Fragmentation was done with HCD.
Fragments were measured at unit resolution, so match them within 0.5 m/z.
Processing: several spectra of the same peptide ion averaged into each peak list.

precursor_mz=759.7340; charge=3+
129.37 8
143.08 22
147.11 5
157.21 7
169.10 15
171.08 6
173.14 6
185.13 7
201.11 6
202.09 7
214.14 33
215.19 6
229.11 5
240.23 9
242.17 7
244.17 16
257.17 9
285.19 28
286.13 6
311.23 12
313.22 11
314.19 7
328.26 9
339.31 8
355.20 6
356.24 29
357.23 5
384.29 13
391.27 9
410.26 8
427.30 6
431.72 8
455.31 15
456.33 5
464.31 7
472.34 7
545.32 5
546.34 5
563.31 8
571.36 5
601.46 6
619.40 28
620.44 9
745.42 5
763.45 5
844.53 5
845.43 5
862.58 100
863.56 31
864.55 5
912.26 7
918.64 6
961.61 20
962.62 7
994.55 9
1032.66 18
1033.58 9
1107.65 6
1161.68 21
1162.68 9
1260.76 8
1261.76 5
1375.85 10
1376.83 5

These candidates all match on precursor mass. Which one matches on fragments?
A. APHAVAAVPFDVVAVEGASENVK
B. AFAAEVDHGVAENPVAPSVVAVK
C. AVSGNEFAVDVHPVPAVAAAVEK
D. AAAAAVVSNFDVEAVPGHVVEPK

It's D: AAAAAVVSNFDVEAVPGHVVEPK. The matched b and y ions number 4 for A, 3 for B, 3 for C and 18 for D.

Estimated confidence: 99%
Fragment assignments: 143.08 -> b(2) | 147.11 -> y(1) | 214.14 -> b(3) | 244.17 -> y(2) | 257.17 -> a(4) | 285.19 -> b(4) | 328.26 -> a(5) | 355.20 -> y(3)-H2O | 356.24 -> b(5) | 357.23 -> b(5) 13C | 427.30 -> a(6) | 431.72 -> y(8)++ | 455.31 -> b(6) | 456.33 -> b(6) 13C | 472.34 -> y(4) | 571.36 -> y(5) | 844.53 -> y(8)-H2O | 862.58 -> y(8) or y(16)++ | 912.26 -> y(17)++ | 961.61 -> y(9) | 962.62 -> y(9) 13C | 1032.66 -> y(10) | 1033.58 -> y(10) 13C | 1161.68 -> y(11) | 1162.68 -> y(11) 13C | 1260.76 -> y(12) | 1261.76 -> y(12) 13C | 1375.85 -> y(13) | 1376.83 -> y(13) 13C